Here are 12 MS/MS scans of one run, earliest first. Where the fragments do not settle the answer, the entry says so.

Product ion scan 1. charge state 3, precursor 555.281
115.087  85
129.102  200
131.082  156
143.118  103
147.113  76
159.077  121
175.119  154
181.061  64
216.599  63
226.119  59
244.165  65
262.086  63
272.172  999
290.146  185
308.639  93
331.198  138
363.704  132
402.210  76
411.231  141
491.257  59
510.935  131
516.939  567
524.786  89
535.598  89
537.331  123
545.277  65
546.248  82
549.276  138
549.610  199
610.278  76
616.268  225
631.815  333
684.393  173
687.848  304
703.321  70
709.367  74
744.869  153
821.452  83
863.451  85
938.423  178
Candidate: SASRPARPGPAPGGDRD - 90%
Monoisotopic mass: 1662.8186 Da
Backbone bonds with an ion: 5 of 16
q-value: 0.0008
Protein: Plectin/eS10 N-terminal domain-containing protein (Esi_0071_0067, D7G639)
Protein positions: 95-111
Specificity: one end was not made by the enzyme
Order not fixed by the main ion series: S1-A2, S3-R4, P5-R7, P8-A11, P12-D15, R16-D17
Annotated peaks:
631.815,y13++
687.848,b15++
616.268,y6
549.610,prec-NH3+++
290.146,y2
131.082,a2
744.869,y15-NH3++
549.276,prec-H2O+++
363.704,b7++
159.077,b2
308.639,y6++
524.786,b11++
863.451,b9-NH3
402.210,b4
226.119,int GPA

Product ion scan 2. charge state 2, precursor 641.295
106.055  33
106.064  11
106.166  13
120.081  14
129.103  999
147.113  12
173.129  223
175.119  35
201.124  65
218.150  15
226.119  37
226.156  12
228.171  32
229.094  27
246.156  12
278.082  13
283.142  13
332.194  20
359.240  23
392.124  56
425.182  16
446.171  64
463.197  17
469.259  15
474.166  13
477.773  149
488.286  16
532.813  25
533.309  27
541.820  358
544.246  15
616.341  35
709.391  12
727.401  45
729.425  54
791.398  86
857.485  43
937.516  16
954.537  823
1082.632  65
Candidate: GGNM(diox)VPAM(ox)IDTK - 40%
Annotated peaks:
129.103,y1-H2O
791.398,y7
392.124,b4
727.401,y7-CH4SO
229.094,b3
474.166,b5-NH3
147.113,y1

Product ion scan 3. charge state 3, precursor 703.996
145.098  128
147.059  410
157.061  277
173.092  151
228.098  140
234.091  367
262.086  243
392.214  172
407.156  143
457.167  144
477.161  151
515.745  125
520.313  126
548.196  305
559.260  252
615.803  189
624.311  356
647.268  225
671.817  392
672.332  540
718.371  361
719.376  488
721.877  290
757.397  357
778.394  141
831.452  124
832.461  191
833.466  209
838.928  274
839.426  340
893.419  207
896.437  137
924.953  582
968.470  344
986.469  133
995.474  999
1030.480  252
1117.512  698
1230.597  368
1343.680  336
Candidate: C(pam)SGDYAVLISHDEEKGTSK - 90%
Monoisotopic mass: 2108.9684 Da
Backbone bonds with an ion: 14 of 18
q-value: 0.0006
Protein: Uncharacterized protein (Esi_0092_0010, D7G8U3)
Protein positions: 129-147
Order not fixed by the main ion series: G16-K19
Annotated peaks:
1117.512,y10
924.953,y17++
147.059,a1
1230.597,y11
234.091,a2
757.397,y14++
968.470,y18++
839.426,y15++ M+1
1343.680,y12
721.877,y13++
838.928,y15++
559.260,y10++
1030.480,y9
262.086,b2
893.419,y8
615.803,y11++
392.214,y4
407.156,int GDYA
778.394,y7
896.437,y16++
520.313,y5
515.745,y9++

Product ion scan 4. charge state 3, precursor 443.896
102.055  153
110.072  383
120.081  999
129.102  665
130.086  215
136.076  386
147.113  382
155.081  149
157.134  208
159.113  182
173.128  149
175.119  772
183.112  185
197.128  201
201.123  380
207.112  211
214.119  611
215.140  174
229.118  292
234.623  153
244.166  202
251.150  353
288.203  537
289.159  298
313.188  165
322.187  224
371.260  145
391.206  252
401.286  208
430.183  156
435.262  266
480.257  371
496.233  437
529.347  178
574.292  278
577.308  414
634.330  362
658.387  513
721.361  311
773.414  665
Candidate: HLAC(pam)LSGPSFAR - 75%
Annotated peaks:
120.081,Imm-F
175.119,y1
496.233,b4
577.308,y5
110.072,Imm-H
480.257,y4
634.330,y6
251.150,b2
721.361,y7
289.159,y5++
322.187,b3

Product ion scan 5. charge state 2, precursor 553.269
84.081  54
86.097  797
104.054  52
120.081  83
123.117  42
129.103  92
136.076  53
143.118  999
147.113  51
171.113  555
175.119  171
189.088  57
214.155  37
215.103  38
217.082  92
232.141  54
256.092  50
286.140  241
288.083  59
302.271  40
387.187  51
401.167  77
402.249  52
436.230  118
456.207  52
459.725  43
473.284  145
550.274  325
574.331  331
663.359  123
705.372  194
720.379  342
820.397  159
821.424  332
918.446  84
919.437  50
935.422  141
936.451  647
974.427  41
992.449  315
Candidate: LGDDMTANLR - 99%
Monoisotopic mass: 1104.5234 Da
Backbone bonds with an ion: 8 of 9
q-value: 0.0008
Protein: Adhesin domain-containing protein (Esi_0024_0144, D8LJ91)
Protein positions: 112-121
Specificity: one end was not made by the enzyme
Order not fixed by the main ion series: N8-L9
Annotated peaks:
143.118,a2
86.097,Imm-L/I
171.113,b2
574.331,y5
992.449,y9
286.140,b3
705.372,y6
175.119,y1
820.397,y7
473.284,y4
935.422,y8
401.167,b4
288.083,int GDD
104.054,Imm-M
402.249,y3

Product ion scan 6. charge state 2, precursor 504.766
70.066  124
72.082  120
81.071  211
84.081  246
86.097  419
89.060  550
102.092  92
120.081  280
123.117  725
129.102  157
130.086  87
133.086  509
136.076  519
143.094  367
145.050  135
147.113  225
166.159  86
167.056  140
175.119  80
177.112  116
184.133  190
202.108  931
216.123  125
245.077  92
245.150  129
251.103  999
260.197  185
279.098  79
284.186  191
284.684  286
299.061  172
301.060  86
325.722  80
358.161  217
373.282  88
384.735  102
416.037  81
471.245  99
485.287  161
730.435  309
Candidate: N(deam)YDEILLK - 65%
Annotated peaks:
251.103,a2
136.076,Imm-Y
86.097,Imm-L/I
730.435,y6
84.081,Imm-K-NH3
147.113,y1
358.161,int DEI
260.197,y2
129.102,y1-H2O
471.245,int DEIL
373.282,y3
130.086,y1-NH3
279.098,b2

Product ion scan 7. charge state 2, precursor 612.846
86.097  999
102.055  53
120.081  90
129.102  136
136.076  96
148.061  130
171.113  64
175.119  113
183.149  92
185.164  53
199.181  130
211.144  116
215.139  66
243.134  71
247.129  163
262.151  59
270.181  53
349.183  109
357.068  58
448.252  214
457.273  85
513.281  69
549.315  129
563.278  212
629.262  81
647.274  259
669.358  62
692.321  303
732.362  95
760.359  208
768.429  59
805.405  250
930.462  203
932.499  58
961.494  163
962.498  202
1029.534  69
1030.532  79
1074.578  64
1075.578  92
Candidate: AVQEAGLVPIVE - 90%
Monoisotopic mass: 1223.6762 Da
Backbone bonds with an ion: 5 of 11
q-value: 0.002
Protein: Fructose-bisphosphate aldolase (FBA1, D7FNZ9)
Protein positions: 212-223
Specificity: one end was not made by the enzyme
Order not fixed by the main ion series: A1-V2, Q3-L7, P9-I10
Annotated peaks:
86.097,Imm-L/I
247.129,y2
148.061,y1
171.113,b2
669.358,b7
768.429,b8
270.181,int GLV
102.055,Imm-E

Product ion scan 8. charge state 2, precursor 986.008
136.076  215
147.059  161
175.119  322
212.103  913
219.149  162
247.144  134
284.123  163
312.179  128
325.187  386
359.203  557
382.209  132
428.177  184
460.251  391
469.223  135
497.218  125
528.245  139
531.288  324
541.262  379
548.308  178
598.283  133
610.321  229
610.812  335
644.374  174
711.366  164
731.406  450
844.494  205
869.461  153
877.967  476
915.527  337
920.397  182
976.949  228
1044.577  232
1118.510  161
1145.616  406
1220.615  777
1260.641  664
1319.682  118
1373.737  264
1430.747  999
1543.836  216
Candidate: TN(deam)PNLGLDTEALSLATPSR - 95%
Monoisotopic mass: 1969.9956 Da
Backbone bonds with an ion: 15 of 18
Protein: Photosystem II extrinsic protein V (psbV, D1J771)
Protein positions: 72-90
Order not fixed by the main ion series: T1-N2, P3-N4, P17-S18
Annotated peaks:
1430.747,y14
212.103,int PN
1260.641,y12
359.203,y3
877.967,y17++
731.406,y7
1145.616,y11
460.251,y4
325.187,int PNL
541.262,b5
915.527,y9
531.288,y5
175.119,y1
1373.737,y13
1044.577,y10
610.321,int PNLGLD
1543.836,y15
844.494,y8
428.177,b4
644.374,y6
711.366,b7
869.461,y17-NH3++
598.283,b6
382.209,int PNLG

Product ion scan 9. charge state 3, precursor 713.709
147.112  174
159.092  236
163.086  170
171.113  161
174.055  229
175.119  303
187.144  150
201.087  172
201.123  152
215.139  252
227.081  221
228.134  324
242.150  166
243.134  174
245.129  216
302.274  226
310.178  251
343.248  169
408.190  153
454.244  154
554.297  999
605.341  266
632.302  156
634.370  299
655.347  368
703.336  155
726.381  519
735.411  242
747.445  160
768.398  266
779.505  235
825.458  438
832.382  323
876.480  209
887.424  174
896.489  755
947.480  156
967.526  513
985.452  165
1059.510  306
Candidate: W(kyn)AQEIAELNLAAVATPFYK - 90%
Monoisotopic mass: 2138.1048 Da
Backbone bonds with an ion: 12 of 18
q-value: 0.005
Protein: Mitochondrial Processing Peptidase beta subunit (MPP, D8LCM5)
Protein positions: 330-348
Order not fixed by the main ion series: W1-I5, L8-N9, P16-F17
Annotated peaks:
554.297,y4
896.489,y8
726.381,y6
967.526,y9
825.458,y7
655.347,y5
228.134,int LN
832.382,b7
1059.510,b9
215.139,int EI-CO
310.178,y2
159.092,Imm-W
245.129,int PF
243.134,int EI
147.112,y1
201.087,int AE
163.086,a1
242.150,int AAV
171.113,int AV
632.302,b5
703.336,b6
408.190,int PFY

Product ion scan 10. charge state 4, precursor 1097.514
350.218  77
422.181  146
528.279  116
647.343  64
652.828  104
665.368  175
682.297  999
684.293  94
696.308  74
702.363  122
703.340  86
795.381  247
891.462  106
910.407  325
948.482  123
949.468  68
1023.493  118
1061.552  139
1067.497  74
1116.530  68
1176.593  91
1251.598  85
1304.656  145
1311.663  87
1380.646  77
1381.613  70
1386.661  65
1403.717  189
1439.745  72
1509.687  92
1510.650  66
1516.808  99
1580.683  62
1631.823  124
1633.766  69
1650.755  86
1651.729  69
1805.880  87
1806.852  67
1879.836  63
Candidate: VHLVSEPEGIDQVIDC(pam)PDDVYILDAAEENNLDLPYSC(cam)R - 90%
Monoisotopic mass: 4386.0308 Da
Backbone bonds with an ion: 23 of 37
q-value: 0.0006
Protein: Ferredoxin (petF, D1J717)
Protein positions: 7-44
Order not fixed by the main ion series: V1-L3, V4-E6, P7-E8, P17-V20, Y21-I22, L23-D24, P34-Y35, S36-R38
Annotated peaks:
682.297,y5
910.407,y7
795.381,y6
1403.717,b13
665.368,b6
422.181,y3
1304.656,b12
1061.552,b10
1631.823,b15
948.482,b9
702.363,b13++
1023.493,y8
891.462,b8
652.828,b12++
1516.808,b14
1509.687,y12
1176.593,b11
1805.880,b16
1251.598,y10
1380.646,y11
350.218,b3
1651.729,y14
1116.530,b20++
647.343,b6-H2O
1879.836,y16
1580.683,y13

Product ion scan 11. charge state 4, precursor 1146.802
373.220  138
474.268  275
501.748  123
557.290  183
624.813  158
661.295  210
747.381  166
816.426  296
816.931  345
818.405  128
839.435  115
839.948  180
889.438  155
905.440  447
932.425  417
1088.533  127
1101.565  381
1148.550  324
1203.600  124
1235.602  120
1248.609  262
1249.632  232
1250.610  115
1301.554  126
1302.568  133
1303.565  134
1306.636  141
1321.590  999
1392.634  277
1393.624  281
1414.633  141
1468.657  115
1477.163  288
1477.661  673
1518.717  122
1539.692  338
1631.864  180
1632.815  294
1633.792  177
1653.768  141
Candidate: KEVEASGGFPVFVGNLPWSTTDEDLQQIFAPYEPYDC(pam)HVK - 35%
Annotated peaks:
1321.590,y10
1477.661,y24++ M+1
905.440,b9
932.425,y7
1101.565,b11
816.931,b16++ M+1
1539.692,y12
816.426,b16++
1477.163,y24++
1392.634,y11
1248.609,b12
661.295,y10++
557.290,b5
1631.864,b16
624.813,b12++
1303.565,y10-H2O
501.748,b10++
1468.657,y24-NH3++

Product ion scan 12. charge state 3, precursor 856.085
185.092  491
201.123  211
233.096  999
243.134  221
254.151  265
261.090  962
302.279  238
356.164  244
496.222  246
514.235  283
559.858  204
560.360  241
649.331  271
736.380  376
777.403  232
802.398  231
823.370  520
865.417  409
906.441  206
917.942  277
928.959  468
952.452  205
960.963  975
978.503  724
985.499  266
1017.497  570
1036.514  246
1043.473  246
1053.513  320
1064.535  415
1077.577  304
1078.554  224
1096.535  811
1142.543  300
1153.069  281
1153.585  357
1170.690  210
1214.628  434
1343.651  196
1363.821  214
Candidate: EMIGTISTEM(ox)LEHVLESFAQGAR with an M+1 precursor - 99%
Monoisotopic mass: 2564.2251 Da
Backbone bonds with an ion: 12 of 22
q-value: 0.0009
Protein: Imidazoleglycerol-phosphate dehydratase (IGP-DH, D7FNK5)
Protein positions: 404-426
Order not fixed by the main ion series: E1-M2, G4-T5, S7-E9, M10-L11, F18-R23
Annotated peaks:
233.096,a2
960.963,y17++
261.090,b2
1096.535,y20++
978.503,y9
1017.497,y18++
928.959,y17-CH4SO++
1214.628,y11
1064.535,y20-CH4SO++
865.417,y8
736.380,y7
1077.577,y10
514.235,b5-H2O
1153.069,y21++
649.331,y6
985.499,y18-CH4SO++
356.164,b3-H2O
802.398,y14++
243.134,int LE
201.123,int IS
906.441,b16-H2O++
952.452,y17-NH3++
1343.651,y12

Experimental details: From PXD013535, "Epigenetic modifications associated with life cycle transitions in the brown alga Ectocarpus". Biological source: Ectocarpus siliculosus. The sample: strain: Ec32; material: histones from isolated nuclei; extract: acid-extracted histones, SDS-PAGE gel band, protease digest. Enzymatic digestion was performed using trypsin. Instrument = Q Exactive HF-X; fragmentation = HCD.